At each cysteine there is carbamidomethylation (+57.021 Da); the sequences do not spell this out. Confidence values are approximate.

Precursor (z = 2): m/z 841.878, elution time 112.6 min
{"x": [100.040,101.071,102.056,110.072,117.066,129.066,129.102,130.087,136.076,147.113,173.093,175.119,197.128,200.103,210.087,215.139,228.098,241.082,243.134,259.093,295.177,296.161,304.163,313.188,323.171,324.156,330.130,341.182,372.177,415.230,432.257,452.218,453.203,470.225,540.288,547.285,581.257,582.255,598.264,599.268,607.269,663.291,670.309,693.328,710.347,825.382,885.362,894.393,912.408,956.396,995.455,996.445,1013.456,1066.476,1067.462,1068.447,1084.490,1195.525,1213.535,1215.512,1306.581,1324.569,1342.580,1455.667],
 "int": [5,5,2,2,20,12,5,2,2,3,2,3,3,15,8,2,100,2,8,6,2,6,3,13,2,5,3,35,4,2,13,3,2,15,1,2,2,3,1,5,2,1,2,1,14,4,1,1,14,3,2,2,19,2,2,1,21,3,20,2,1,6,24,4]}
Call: [+27.9949]-AQIEEATSDYDREK (0.80)
Precursor neutral mass: 1681.741 Da
Identified fragments: 100.04 [b1+], 101.07 [imm. Q], 102.06 [imm. E], 129.10 [y1-H2O+], 130.09 [y1-NH3+], 136.08 [imm. Y], 147.11 [y1+], 173.09 [AT internal], 200.10 [a2+], 210.09 [b2-H2O+], 215.14 [IE-CO internal], 228.10 [b2+], 241.08 [EE-H2O internal], 243.13 [IE internal], 259.09 [EE internal], 313.19 [a3+], 323.17 [b3-H2O+], 324.16 [b3-NH3+], 330.13 [EEA internal], 341.18 [b3+], 372.18 [IEE internal], 415.23 [y3-NH3+], 432.26 [y3+], 452.22 [b4-H2O+], 453.20 [b4-NH3+], 470.23 [b4+], 547.29 [y4+], 581.26 [b5-H2O+], 598.26 [y10-H2O++], 599.27 [b5+], 607.27 [y10++], 670.31 [b6+], 693.33 [y5-NH3+], 710.35 [y5+], 825.38 [y6+], 894.39 [y7-H2O+], 912.41 [y7+], 1013.46 [y8+], 1066.48 [y9-H2O+], 1067.46 [y9-NH3+], 1084.49 [y9+], 1195.53 [y10-H2O+], 1213.54 [y10+], 1324.57 [y11-H2O+], 1342.58 [y11+], 1455.67 [y12+]

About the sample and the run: Material from Bordetella bronchiseptica was analysed. Cleaved with trypsin. Measured on Q Exactive.